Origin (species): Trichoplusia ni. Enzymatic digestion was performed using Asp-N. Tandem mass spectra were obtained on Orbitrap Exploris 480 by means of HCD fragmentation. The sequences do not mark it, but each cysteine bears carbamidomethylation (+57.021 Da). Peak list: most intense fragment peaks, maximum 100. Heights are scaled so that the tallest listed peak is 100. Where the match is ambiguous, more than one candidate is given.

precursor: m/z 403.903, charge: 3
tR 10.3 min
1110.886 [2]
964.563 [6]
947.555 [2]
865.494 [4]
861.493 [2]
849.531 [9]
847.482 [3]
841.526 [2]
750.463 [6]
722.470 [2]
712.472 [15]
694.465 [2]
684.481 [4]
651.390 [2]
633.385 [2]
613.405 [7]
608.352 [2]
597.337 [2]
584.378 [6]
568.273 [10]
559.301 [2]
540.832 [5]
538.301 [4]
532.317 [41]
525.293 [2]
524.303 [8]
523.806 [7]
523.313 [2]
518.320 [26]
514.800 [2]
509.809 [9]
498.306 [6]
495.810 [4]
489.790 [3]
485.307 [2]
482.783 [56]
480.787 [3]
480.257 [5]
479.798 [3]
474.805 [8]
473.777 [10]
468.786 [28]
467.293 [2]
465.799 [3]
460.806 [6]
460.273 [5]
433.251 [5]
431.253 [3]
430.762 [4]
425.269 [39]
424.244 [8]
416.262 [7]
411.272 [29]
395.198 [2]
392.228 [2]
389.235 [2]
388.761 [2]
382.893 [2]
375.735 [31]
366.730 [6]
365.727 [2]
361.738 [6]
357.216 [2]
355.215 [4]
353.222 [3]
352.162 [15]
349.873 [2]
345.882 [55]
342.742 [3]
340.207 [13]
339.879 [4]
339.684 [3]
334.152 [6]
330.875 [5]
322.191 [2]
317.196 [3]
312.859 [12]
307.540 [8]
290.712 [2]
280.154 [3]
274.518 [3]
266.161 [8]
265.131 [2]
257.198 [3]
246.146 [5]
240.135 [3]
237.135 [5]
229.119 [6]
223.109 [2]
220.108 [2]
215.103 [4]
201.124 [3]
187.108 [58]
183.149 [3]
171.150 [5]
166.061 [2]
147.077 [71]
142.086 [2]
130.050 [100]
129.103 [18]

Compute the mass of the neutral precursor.
The calculation (m/z − 1.00728) × 3 returns 1208.687 Da.

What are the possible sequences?
DVHKKKEVVQ
Probability: 0.99

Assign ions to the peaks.
y1-NH3 = 130.050, y1 = 147.077, a2 = 187.108, b2 = 215.103, y2-NH3 = 229.119, internal VH = 237.135, y2 = 246.146, internal KK = 257.198, internal HK = 266.161, b3-H2O = 334.152, b3 = 352.162, y6-NH3²⁺ = 357.216, y6²⁺ = 365.727, b7-H2O²⁺ = 424.244, b7²⁺ = 433.251, b8-H2O²⁺ = 473.777, b4 = 480.257, b8²⁺ = 482.783, internal KKEV = 485.307, y8-NH3²⁺ = 489.790, y8²⁺ = 498.306, b9-H2O²⁺ = 523.313, b9-NH3²⁺ = 523.806, b9-NH3²⁺ M+1 = 524.303, b9²⁺ = 532.317, b5 = 608.352, y7-NH3 = 841.526, b7-H2O = 847.482, b7 = 865.494, b8 = 964.563

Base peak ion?
That's y1-NH3 at m/z 130.050, in other words the last residue (Q), charge 1+ after loss of ammonia.